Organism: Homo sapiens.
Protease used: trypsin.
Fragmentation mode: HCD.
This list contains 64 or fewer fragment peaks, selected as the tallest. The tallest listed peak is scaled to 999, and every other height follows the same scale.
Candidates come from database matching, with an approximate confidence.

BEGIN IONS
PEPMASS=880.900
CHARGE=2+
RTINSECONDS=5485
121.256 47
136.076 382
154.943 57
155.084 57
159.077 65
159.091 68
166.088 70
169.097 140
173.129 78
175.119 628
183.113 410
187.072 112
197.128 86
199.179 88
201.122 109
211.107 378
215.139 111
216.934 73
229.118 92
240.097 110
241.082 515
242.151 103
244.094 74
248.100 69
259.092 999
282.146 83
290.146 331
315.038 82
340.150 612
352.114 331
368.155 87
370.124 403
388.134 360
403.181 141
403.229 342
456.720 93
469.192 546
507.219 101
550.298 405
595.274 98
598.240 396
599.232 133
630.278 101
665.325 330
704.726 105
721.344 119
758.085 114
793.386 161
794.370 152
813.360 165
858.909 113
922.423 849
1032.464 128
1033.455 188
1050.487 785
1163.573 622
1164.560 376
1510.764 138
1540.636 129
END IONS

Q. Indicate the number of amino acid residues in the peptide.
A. 14 amino acid residues.

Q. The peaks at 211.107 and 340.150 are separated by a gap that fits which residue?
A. Gap 129.043: glutamate (E), residue mass 129.043.

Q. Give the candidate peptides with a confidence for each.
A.
- [Gln->pyro-Glu]-QVEEELQEQDFLDR (confidence 0.99)

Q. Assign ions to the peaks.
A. 259.092 is internal-EE; 922.423 is y7; 1050.487 is y8; 175.119 is y1; 1163.573 is y9; 340.150 is b3; 469.192 is b4; 241.082 is internal-EE-H2O; 183.113 is a2; 550.298 is y4; 370.124 is internal-EEE-H2O; 598.240 is b5; 211.107 is b2; 388.134 is internal-EEE; 403.229 is y3; 290.146 is y2; 665.325 is y5; 1033.455 is y8-NH3; 793.386 is y6; 1032.464 is y8-H2O; 201.122 is internal-VE-CO; 242.151 is internal-LQ; 229.118 is internal-VE; 244.094 is internal-QD

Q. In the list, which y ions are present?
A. y1, y2, y3, y4, y5, y6, y7, y8 and y9.

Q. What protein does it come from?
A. Polyadenylate-binding protein-interacting protein 2B (PAIP2B, Q9ULR5), residues 46 to 59.

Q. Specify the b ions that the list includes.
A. b2, b3, b4 and b5.

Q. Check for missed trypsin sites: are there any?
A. Missed sites: 0.